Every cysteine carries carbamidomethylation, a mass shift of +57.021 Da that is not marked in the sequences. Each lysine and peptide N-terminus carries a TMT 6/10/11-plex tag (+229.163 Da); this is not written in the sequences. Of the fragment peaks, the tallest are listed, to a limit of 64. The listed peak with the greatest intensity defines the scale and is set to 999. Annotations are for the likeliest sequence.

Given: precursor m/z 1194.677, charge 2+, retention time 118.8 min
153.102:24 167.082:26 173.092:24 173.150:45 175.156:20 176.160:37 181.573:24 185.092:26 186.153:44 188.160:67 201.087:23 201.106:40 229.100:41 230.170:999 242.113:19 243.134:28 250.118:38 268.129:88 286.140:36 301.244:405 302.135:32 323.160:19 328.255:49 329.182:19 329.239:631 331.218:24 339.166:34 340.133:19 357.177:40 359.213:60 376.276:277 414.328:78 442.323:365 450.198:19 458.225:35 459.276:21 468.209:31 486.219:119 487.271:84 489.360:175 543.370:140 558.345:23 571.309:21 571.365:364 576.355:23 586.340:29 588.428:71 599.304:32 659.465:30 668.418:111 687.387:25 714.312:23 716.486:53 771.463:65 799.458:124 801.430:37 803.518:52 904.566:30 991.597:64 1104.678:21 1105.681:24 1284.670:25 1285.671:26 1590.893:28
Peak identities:
ion	m/z
PS-18 internal	167.08
TA internal	173.09
PS internal	185.09
AE internal	201.09
PM-28 internal	201.11
PM internal	229.10
intact tag	230.17
LE internal	243.13
PST-18 internal	268.13
PST internal	286.14
a1	301.24
TAE internal	302.14
b1	329.24
PSTA internal	357.18
y1	376.28
a2	414.33
b2	442.32
PSTAE internal	486.22
y2	489.36
a3	543.37
b3	571.37
y3	588.43
PSTAEI internal	599.30
y4	659.47
b4	668.42
y5	716.49
a5	771.46
b5	799.46
y6	803.52
y7	904.57
y8	991.60
y9	1104.68
y9 isotope	1105.68
b10	1284.67
b10 isotope	1285.67
Candidate: VLEPMPSTAEISTSGAVLK (high)
Mods: only the fixed ones
Monoisotopic mass: 2387.3387 Da
Matched intensity: 83%
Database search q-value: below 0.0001
Order taken from the database: P6-E10

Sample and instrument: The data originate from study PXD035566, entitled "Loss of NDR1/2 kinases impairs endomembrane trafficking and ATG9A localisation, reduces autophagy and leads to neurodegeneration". Sampled organism(s): Mus musculus. Sample details: strain: C57BL/6J background; material: hippocampus; time: postnatal day 20; extract: total proteome (phospho-enrichment flow-through), high-pH reversed-phase fraction; tmt mix: 5 control and 5 Ndr1/2 double knockout hippocampi; fraction: high-pH fraction 4. Peptides were produced with trypsin as the protease. Instrument: Orbitrap Eclipse (fragmentation by HCD).